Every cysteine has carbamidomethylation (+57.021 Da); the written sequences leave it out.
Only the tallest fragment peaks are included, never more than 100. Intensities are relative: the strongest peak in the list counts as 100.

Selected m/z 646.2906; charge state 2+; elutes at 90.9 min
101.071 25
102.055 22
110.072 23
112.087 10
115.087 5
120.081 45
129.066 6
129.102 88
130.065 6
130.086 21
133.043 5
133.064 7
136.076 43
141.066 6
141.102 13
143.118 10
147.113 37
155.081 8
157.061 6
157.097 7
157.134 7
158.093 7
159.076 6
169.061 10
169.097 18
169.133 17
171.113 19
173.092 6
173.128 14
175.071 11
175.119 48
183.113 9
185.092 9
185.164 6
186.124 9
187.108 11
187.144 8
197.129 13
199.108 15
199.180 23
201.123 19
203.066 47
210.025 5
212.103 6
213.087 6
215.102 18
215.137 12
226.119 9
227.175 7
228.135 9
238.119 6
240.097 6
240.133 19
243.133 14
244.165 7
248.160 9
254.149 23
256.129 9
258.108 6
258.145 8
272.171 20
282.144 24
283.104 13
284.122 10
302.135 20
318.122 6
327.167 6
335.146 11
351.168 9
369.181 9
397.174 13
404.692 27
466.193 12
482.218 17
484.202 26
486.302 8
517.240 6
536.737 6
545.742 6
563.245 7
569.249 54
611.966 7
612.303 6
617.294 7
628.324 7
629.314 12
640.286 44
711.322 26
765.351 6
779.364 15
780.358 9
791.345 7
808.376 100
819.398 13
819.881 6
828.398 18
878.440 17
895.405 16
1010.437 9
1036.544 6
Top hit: [Gln->pyro-Glu]-QAVDSPAASFCR
How sure: 0.99
Could also be: -
Theoretical neutral mass: 1290.5663 Da
Share of listed intensity explained: 42%
Measured neutral mass: 1290.567 Da
Interpreted peaks:
| m/z | ion |
|---|---|
| 808.376 | y7 |
| 569.249 | y4 |
| 175.119 | y1 |
| 120.081 | imm. F |
| 640.286 | y5 |
| 404.692 | y7(2+) |
| 711.322 | y6 |
| 484.202 | b5 |
| 101.071 | imm. Q |
| 282.144 | b3 |
| 254.149 | a3 |
| 302.135 | int VDS |
| 240.133 | int PAA |
| 482.218 | y3 |
| 895.405 | y8 |
| 397.174 | b4 |
| 466.193 | b5-H2O |
| 335.146 | y2 |
| 112.087 | imm. R-NH3 |
| 284.122 | int VDS-H2O |
| 256.129 | int SPA |
| 1010.437 | y9 |
| 155.081 | a2 |
| 563.245 | b6-H2O |
| 791.345 | y7-NH3 |
| 158.093 | y1-NH3 |
| 318.122 | y2-NH3 |
| 327.167 | int SPAA |
| 238.119 | int SPA-H2O |
| 133.043 | imm. C(cam) |

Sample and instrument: The sample was taken from Homo sapiens. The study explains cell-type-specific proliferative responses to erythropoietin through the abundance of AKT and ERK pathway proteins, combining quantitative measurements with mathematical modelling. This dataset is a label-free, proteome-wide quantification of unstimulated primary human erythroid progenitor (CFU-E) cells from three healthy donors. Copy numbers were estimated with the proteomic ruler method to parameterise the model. Recorded for this sample: strain: primary erythroid progenitor (CFU-E) cells; material: whole cell lysate; clinical group: healthy donor; treatment: unstimulated, growth factor deprived; method: label-free LC-MS/MS, Q Exactive. The digest was prepared with trypsin. Fragmentation | HCD.